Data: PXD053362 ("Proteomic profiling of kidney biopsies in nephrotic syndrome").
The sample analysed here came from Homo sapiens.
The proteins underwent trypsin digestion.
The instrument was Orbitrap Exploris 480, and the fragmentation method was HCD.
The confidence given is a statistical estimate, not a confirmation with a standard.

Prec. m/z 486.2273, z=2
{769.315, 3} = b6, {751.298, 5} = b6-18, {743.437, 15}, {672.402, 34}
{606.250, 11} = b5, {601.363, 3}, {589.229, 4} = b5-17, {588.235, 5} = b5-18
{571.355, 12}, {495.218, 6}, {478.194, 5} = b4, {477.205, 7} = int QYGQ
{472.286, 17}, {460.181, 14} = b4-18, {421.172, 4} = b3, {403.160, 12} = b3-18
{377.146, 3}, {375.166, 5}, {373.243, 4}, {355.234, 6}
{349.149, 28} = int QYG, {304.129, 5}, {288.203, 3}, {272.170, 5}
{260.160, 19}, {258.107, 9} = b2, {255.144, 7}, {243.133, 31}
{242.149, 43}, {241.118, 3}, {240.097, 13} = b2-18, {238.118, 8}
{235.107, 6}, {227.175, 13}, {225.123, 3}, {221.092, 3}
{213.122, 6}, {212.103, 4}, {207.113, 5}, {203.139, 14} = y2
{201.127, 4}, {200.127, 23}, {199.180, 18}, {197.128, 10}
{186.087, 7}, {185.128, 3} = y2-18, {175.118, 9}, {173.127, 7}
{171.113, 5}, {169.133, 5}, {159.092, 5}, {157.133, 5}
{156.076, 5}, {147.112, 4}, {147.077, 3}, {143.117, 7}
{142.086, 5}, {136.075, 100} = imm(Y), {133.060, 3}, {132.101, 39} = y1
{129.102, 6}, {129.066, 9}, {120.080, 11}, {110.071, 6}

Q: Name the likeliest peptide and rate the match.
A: EQYGQYAL
Match probability: 99%

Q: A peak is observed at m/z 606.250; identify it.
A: Assignment for m/z 606.250: b5, i.e. the first 5 residues (EQYGQ), charge 1+.